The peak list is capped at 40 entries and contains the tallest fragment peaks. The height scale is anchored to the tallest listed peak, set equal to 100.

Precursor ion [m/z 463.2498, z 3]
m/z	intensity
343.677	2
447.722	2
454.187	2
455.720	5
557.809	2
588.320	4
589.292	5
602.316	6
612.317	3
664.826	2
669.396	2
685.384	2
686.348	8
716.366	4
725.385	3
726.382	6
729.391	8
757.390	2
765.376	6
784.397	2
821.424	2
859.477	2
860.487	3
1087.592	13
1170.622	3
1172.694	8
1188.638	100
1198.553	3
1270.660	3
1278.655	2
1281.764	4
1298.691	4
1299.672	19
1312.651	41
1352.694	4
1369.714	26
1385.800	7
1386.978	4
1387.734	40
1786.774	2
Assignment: AQTEVGK[+86.0368]HYLR [30%]; or something else [70%]
Assigned peaks: 588.320 y4, 859.477 y6, 1087.592 y8, 1188.638 y9, 1170.622 y9-H2O, 1298.691 y10-H2O, 1299.672 y10-NH3, 1387.734 prec

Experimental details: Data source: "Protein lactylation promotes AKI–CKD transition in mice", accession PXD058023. Sampled organism(s): Mus musculus. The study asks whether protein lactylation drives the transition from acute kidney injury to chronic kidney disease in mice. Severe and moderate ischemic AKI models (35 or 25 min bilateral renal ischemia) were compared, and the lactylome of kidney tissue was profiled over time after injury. The sample: material: kidney. Digestion enzyme: trypsin. Instrument used: timsTOF Pro. Fragments with a clear isotope pattern were recalculated as singly charged ions.